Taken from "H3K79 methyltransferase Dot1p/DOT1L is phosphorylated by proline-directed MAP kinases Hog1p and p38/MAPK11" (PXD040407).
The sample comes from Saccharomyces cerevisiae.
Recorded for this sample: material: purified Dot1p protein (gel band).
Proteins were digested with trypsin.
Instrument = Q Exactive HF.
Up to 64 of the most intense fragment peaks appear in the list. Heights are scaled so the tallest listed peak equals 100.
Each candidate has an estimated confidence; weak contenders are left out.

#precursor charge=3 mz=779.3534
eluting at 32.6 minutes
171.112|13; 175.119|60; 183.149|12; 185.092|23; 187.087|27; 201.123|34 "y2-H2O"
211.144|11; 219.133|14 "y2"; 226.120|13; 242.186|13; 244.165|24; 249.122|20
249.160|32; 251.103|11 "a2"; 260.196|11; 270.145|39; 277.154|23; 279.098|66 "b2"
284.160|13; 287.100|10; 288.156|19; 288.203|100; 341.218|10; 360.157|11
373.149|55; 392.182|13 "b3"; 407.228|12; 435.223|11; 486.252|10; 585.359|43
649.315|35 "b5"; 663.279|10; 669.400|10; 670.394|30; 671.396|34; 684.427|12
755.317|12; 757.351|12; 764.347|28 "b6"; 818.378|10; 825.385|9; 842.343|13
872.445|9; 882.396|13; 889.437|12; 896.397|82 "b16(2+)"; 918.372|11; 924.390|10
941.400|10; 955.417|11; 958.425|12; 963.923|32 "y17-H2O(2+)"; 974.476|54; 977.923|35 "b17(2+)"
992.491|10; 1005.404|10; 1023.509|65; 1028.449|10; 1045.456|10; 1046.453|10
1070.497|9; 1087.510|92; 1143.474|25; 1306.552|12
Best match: YDLKEDSVSWTHSGGEYYIS
ID confidence: 85%
PTMs: none
Intensity explained: 23%
From protein: Histone-lysine N-methyltransferase, H3 lysine-79 specific (DOT1, Q04089)
Protein positions: 534-553
Precursor neutral mass: 2335.038 Da